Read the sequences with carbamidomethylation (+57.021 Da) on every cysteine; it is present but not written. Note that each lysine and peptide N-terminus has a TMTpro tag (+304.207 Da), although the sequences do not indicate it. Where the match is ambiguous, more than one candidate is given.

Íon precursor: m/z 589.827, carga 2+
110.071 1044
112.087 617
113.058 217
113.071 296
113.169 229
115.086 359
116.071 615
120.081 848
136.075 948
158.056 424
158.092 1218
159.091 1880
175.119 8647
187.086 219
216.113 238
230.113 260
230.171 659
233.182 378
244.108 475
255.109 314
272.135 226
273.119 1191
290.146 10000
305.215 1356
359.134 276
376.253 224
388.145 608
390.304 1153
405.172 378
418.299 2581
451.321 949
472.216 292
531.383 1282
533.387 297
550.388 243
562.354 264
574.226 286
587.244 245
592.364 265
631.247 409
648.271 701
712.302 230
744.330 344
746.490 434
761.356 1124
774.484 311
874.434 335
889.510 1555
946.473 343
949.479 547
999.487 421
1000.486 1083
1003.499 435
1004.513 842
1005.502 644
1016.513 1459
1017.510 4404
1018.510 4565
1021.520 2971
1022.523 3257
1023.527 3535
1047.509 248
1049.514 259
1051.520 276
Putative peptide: LLGWDDR
Est. probability: 0.95
Calculated monoisotopic mass: 1177.6416 Da | Explained intensity: 52% | Bonds covered: 5 of 6 | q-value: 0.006 | Protein match: Protein THEM6 (THEM6, Q8WUY1) | Residues: 123-129 | Organism: Homo sapiens
Explained peaks:
* 112.087 = immonium R-NH3
* 158.092 = y1-NH3+
* 159.091 = immonium W
* 175.119 = y1+
* 216.113 = GW-CO internal
* 244.108 = GW internal
* 272.135 = y2-H2O+
* 273.119 = y2-NH3+
* 290.146 = y2+
* 305.215 = cleaved tag
* 359.134 = GWD internal
* 388.145 = y3-NH3+
* 390.304 = a1+
* 405.172 = y3+
* 418.299 = b1+
* 472.216 = LGWD internal
* 531.383 = b2+
* 574.226 = y4-NH3+
* 631.247 = y5-NH3+
* 648.271 = y5+
* 744.330 = y6-NH3+
* 746.490 = a4+
* 761.356 = y6+
* 774.484 = b4+
* 889.510 = b5+

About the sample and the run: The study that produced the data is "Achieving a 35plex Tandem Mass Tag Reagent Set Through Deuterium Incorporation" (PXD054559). Organism of origin: Homo sapiens. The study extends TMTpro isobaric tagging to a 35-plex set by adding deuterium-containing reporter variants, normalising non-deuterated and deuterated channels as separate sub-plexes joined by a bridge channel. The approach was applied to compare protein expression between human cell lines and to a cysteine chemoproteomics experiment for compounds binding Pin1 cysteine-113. Conditions of this sample: material: cells. Enzymatic digestion was performed using trypsin. Peptides were fragmented with HCD.